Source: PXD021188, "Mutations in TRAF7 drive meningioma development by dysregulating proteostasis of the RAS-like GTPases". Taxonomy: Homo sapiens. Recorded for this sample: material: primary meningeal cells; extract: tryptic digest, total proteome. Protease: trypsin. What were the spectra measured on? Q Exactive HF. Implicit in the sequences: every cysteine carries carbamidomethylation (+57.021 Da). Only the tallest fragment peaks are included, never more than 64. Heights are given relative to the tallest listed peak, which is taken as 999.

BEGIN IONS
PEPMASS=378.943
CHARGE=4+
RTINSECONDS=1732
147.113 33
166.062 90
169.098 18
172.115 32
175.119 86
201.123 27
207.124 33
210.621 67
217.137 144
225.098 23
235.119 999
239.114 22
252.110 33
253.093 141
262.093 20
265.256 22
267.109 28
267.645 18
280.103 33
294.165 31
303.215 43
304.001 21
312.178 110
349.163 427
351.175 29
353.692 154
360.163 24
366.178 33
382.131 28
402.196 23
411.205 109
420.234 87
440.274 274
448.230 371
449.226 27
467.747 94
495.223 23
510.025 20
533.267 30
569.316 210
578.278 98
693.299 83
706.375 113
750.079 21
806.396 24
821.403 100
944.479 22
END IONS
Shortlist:
- PHNVMIDHEHRK (prob. 0.90)
Mods: none
Formula: C64H101N23O18S
Theoretical neutral mass: 1511.7416 Da
Share of listed intensity explained: 76%
Precursor neutral mass: 1511.743 Da
Stretches of unproven order: P1-H2
Assigned peaks:
147.113	y1
207.124	a2
225.098	internal DH-CO
235.119	b2
239.114	internal HE-CO
252.110	internal HN
253.093	internal DH
267.109	internal HE
294.165	internal HR
303.215	y2
349.163	b3
353.692	y5 2+
366.178	internal IDH
402.196	y6-H2O 2+
411.205	y6 2+
420.234	a4
440.274	y3
448.230	b4
467.747	y7 2+
495.223	internal IDHE
533.267	y8 2+
569.316	y4
706.375	y5
821.403	y6